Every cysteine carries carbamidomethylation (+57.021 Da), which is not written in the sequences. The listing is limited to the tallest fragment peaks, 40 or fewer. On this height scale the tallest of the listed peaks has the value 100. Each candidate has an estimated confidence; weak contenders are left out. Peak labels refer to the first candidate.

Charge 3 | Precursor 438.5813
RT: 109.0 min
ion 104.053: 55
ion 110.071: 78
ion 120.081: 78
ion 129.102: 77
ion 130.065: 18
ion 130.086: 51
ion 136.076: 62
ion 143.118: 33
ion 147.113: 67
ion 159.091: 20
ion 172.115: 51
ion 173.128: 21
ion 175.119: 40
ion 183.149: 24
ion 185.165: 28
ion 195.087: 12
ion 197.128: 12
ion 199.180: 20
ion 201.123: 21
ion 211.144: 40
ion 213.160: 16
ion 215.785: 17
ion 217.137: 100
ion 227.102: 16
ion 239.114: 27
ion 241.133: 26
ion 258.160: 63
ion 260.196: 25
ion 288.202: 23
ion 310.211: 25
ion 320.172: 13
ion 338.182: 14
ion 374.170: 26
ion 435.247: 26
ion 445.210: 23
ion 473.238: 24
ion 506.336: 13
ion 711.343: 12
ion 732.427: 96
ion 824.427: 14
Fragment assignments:
* 104.05 = imm. M
* 110.07 = imm. H
* 120.08 = imm. F
* 129.10 = y1-H2O
* 130.09 = y1-NH3
* 147.11 = y1
* 173.13 = int. VT-CO
* 185.17 = int. LV-CO
* 201.12 = int. VT
* 213.16 = int. LV
* 217.14 = a2
* 227.10 = int. PE
* 239.11 = int. TH
* 260.20 = y2
* 320.17 = int. VTH-H2O
* 338.18 = int. VTH
* 374.17 = int. PEF
* 435.25 = y7++
* 473.24 = int. PEFV
* 506.34 = y4
* 732.43 = y6
First choice: MLVTHPEFVLK
ID confidence: confident
Could also be: n/a
Modified residues: none | Formula: C62H100N14O15S | Matched intensity: 62% | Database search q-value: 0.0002 | Observed mass: 1312.722 Da | Order not fixed by the main ion series: M1-T4, P6-E7, F8-V9

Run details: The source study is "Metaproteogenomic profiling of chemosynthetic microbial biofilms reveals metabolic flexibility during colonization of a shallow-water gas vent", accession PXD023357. Conditions of this sample: organism: microbial mat metagenome (Epsilon- and Gammaproteobacteria); material: filamentous microbial biofilm; setting: shallow-water marine gas vent, about 3 m depth; extract: total protein, Laemmli buffer and urea, in-gel trypsin digest; method: label-free nanoLC-MS/MS, C18, Q Exactive HF, data-dependent acquisition. The proteins were cleaved with trypsin.